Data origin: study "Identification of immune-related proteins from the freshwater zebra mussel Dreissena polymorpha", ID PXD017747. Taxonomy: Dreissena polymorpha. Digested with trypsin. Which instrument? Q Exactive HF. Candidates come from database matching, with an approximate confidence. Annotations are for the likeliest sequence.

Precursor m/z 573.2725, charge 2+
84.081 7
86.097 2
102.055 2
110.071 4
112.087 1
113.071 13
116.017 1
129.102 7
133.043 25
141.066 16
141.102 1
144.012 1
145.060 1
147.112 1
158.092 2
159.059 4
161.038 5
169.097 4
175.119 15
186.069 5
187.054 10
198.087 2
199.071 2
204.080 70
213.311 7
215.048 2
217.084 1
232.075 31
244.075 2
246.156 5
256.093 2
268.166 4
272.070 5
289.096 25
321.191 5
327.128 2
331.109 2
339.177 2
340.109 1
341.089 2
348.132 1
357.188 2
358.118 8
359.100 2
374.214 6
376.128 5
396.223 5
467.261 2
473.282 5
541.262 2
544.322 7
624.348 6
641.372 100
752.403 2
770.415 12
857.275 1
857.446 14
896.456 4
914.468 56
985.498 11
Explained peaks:
- 175.119: y1 +R
- 246.156: y2 +A
- 374.214: y3 +Q
- 473.282: y4 +V
- 544.322: y5 +A
- 641.372: y6 +P
- 321.191: y6^2
- 770.415: y7 +E
- 857.446: y8 +S
- 914.468: y9 +G
- 985.498: y10 +A
- 232.075: b2 +C(cam)A
- 289.096: b3 +G
- 376.128: b4 +S
- 158.092: y1-NH3
- 357.188: y3-NH3
- 624.348: y6-NH3
- 752.403: y7-H2O
- 896.456: y9-H2O
- 358.118: b4-H2O
- 133.043: a1
- 204.080: a2
- 348.132: a4
- 141.102: int PA-CO
- 145.060: int GS
- 169.097: int PA
- 199.071: int SE-H2O
- 217.084: int SE
- 268.166: int PAV
- 396.223: int PAVQ
- 467.261: int PAVQA
- 102.055: imm. E
- 112.087: imm. R-NH3
ID: C(cam)AGSEPAVQAR, 99%
Calculated monoisotopic mass: 1144.5295 Da; Mass error: +0.8 ppm; Backbone bonds with an ion: 10 of 10; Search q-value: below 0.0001; Precursor neutral mass: 1144.530 Da